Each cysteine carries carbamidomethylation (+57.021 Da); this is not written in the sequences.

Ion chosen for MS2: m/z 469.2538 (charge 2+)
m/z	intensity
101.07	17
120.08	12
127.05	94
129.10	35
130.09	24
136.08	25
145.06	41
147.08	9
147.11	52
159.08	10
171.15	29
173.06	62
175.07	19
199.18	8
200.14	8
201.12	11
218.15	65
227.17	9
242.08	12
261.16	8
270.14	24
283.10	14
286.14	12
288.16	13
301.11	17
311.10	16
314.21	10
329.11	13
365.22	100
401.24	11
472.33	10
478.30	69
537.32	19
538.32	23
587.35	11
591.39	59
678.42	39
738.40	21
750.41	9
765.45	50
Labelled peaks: 147.11: y1+, 218.15: y2+, 365.22: y3+, 478.30: y4+, 591.39: y5+, 678.42: y6+, 765.45: y7+, 173.06: b2+, 129.10: y1-H2O+, 130.09: y1-NH3+, 200.14: y2-H2O+, 201.12: y2-NH3+, 242.08: b3-H2O+, 329.11: b4-H2O+, 145.06: a2+, 147.08: internal-SS-CO, 175.07: internal-SS, 199.18: internal-LI-CO, 227.17: internal-LI, 261.16: internal-IF, 270.14: internal-SSL-H2O, 288.16: internal-SSL, 314.21: internal-SLI, 401.24: internal-SSLI, 120.08: F immonium
Best candidate: GDSSLIFAK
Probability: 99%
Mods: none
Formula: C42H68N10O14
Monoisotopic mass: 936.4916 Da
Precursor error: +1.5 ppm
Bond coverage: 7 of 8
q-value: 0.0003

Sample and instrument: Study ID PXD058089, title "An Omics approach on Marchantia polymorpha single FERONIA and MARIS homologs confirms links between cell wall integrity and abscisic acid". Biological source: Marchantia polymorpha. The sample: run type: fraction series; material: thallus with rhizoids; pooled conditions: Tak-1, Tak-2, Mpfer-1, Mpmri-1; extract: strong cation exchange fractionation; fraction: SCX fraction 5. Digest: trypsin. Fragmentation: HCD; instrument: Q Exactive Plus.